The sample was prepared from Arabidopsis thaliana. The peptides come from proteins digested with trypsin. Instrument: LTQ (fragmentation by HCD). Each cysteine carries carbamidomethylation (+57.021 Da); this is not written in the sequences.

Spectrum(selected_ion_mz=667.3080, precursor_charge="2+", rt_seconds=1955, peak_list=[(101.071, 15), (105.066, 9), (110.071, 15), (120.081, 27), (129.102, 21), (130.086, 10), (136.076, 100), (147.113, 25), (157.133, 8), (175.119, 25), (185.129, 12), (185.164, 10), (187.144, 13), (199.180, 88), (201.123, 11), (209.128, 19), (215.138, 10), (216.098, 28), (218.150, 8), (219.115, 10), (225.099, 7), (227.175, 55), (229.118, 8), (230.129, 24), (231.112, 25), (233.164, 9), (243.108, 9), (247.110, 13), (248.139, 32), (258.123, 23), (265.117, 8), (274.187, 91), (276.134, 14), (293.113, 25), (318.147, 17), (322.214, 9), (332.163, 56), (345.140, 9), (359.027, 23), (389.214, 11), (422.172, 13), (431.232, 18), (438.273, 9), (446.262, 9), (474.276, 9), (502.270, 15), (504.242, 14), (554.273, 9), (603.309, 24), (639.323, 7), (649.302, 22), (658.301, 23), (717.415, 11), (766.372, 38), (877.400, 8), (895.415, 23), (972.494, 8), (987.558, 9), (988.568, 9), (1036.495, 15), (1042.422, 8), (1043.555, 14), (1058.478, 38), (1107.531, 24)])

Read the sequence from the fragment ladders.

The precursor at m/z 667.3080, charge 2+, has a neutral mass of 1332.601 Da.

From the C-terminus, the y series, with water plus one proton (19.018) as its origin:
y1 175.119: +156.101 = R
y2 274.187: +99.068 = V
y3 389.214: +115.027 = D
y4 504.242: +115.028 = D
y5 603.309: +99.067 = V
y6 766.372: +163.063 = Y
y7 895.415: +129.043 = E
y8 1058.478: +163.063 = Y
Last y ion to whole peptide (MH+): 275.13 = a gap that fits F + Q, or K + M(+15.99) (order open)

These singly charged ions give only part of the sequence: [gap 275.13]YEYVDDVR.

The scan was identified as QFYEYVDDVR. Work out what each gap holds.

Gap 275.13 -> QF (275.127)
Total: 1332.599 Da calculated, 1332.601 Da from the precursor.

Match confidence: 0.99
Fragment matches: 101.071 = a1, 120.081 = Imm-F, 136.076 = Imm-Y, 175.119 = y1, 248.139 = a2, 258.123 = b2-18, 265.117 = YE-28 internal, 274.187 = y2, 276.134 = b2, 293.113 = YE internal, 389.214 = y3, 422.172 = b3-17, 504.242 = y4, 603.309 = y5, 658.301 = precursor-18^2+, 766.372 = y6, 877.400 = y7-18, 895.415 = y7, 1042.422 = b8-18, 1058.478 = y8
Probable co-eluting peptide: ILAGDM[Oxidation]SALDLAK (2+), giving 147.113 = y1, 218.150 = y2, 227.175 = b2, 446.262 = y4, 717.415 = y7, 1036.495 = y10, 1107.531 = y11